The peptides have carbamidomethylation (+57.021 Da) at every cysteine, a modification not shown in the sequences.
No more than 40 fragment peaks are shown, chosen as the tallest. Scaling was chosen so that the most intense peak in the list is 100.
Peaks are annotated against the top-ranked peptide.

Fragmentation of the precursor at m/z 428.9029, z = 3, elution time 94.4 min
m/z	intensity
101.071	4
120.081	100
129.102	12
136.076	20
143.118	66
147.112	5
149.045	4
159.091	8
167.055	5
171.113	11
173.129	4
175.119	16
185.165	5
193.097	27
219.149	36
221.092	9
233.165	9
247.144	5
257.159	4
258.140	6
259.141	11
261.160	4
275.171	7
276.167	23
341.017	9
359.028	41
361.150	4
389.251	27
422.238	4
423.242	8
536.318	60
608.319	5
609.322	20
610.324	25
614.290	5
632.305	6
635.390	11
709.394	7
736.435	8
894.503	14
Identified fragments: 175.119 [y1], 276.167 [y2], 389.251 [y3], 536.318 [y4], 635.390 [y5], 736.435 [y6], 894.503 [y8], 171.113 [b2], 259.141 [y2-NH3], 632.305 [b7-H2O], 143.118 [a2], 193.097 [int(GY-CO)], 219.149 [int(VF-CO)], 221.092 [int(GY)], 233.165 [int(FI-CO)], 247.144 [int(VF)], 261.160 [int(FI)], 120.081 [Imm-F], 136.076 [Imm-Y]
Top candidate: GIGYGTTVFITR (prob. 99%)
Modifications: none; Error: -0.4 ppm; Explained intensity: 71%; Backbone bonds with an ion: 8 of 11; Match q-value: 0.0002; Source protein: Meprin A subunit beta (Mep1b, Q61847); Precursor neutral mass: 1283.687 Da; Residues whose order the peaks leave open: G1-I2, G3-Y4, G5-T6

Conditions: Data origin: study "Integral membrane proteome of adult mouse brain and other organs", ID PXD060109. The sample originates from Mus musculus. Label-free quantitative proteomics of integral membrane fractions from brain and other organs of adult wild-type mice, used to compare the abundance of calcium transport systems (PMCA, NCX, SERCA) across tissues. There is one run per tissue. Sample conditions: genotype: wild type; material: kidney; extract: integral membrane fraction (carbonate-extracted); time: adult. The protease used was trypsin.